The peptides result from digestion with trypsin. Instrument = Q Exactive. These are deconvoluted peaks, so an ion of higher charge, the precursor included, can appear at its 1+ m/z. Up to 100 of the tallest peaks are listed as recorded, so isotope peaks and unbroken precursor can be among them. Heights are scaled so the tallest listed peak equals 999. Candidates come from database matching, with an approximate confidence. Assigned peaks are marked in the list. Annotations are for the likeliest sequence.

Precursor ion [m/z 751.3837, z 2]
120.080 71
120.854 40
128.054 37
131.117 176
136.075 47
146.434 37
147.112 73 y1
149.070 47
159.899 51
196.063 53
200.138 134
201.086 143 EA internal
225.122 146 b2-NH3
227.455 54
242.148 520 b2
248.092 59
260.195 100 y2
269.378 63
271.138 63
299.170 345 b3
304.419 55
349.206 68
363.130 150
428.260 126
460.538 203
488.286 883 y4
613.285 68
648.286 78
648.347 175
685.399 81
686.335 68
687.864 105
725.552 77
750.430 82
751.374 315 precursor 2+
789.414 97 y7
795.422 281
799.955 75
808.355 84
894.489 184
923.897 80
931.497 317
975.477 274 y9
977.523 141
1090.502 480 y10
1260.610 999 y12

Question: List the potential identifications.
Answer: LQGLDGEATEPMIK
Assignment confidence: 99%
Also possible: none found